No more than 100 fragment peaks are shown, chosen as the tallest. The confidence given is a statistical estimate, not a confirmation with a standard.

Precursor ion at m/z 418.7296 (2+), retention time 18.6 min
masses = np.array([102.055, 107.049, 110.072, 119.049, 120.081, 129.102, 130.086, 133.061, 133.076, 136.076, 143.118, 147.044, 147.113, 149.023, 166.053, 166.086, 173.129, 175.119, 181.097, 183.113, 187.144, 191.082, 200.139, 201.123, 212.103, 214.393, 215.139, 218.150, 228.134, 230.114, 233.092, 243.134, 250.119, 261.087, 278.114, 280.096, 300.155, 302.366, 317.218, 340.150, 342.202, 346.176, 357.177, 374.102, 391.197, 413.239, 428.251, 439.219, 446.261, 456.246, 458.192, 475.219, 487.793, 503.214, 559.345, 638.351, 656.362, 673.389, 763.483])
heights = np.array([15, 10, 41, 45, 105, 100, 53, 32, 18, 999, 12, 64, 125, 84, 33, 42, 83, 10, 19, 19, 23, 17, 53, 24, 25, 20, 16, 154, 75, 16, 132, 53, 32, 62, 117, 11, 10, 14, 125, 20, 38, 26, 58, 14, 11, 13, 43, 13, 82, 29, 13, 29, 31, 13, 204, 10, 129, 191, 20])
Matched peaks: 147.11: y1 | 218.15: y2 | 317.22: y3 | 446.26: y4 | 559.35: y5 | 673.39: y6 | 278.11: b2 | 391.20: b3 | 129.10: y1-H2O | 130.09: y1-NH3 | 200.14: y2-H2O | 201.12: y2-NH3 | 428.25: y4-H2O | 656.36: y6-NH3 | 261.09: b2-NH3 | 503.21: b4-NH3 | 250.12: a2 | 215.14: LE-CO internal | 228.13: NL internal | 243.13: LE internal | 300.16: EVA internal | 342.20: LEV internal | 357.18: NLE internal | 413.24: LEVA internal | 456.25: NLEV internal | 102.06: imm(E) | 136.08: imm(Y)
Candidates:
1. YNLEVAK - 99%
Calculated mass: 835.4440 Da
Share of listed intensity explained: 73%
Bond coverage: 6 of 6
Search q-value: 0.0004
Measured neutral mass: 835.445 Da
Order not shown by the fragments: none

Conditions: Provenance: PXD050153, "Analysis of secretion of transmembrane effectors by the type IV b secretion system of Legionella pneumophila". Source species: Legionella pneumophila. Peptides were produced with trypsin as the protease. The fragmentation method was HCD, and the measurements were made on Q Exactive.